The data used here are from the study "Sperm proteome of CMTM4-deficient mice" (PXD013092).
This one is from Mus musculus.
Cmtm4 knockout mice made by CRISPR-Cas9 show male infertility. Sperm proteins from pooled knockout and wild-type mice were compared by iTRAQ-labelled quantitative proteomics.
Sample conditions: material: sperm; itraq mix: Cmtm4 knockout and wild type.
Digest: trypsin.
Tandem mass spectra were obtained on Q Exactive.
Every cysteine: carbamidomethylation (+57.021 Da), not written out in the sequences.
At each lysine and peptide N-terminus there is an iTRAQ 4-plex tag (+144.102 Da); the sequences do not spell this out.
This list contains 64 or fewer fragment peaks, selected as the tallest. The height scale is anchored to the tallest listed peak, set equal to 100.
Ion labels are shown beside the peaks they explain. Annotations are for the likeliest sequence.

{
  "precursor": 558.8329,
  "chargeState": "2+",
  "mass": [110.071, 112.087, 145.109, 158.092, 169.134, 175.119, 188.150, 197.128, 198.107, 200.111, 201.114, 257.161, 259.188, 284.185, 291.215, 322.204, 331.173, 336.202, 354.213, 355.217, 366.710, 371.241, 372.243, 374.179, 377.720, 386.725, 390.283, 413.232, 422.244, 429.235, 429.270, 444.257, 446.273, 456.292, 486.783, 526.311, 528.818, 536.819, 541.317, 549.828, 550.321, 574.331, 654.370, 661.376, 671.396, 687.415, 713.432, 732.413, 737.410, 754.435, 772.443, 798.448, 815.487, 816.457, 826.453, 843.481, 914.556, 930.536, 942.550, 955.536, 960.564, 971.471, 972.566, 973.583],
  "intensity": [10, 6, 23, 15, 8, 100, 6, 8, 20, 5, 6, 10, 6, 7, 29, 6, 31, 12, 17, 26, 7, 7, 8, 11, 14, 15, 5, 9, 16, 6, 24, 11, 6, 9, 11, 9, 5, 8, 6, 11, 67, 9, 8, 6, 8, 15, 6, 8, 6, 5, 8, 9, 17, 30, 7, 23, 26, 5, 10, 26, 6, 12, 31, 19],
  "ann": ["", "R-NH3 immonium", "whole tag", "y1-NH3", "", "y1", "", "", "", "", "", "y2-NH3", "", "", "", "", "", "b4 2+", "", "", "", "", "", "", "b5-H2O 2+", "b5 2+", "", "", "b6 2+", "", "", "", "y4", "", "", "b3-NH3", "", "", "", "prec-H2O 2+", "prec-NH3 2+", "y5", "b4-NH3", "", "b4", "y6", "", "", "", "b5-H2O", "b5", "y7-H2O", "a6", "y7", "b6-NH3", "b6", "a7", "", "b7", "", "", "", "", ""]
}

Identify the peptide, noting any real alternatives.
REIQTAVR [high]

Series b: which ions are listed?
b4, b5, b6 and b7.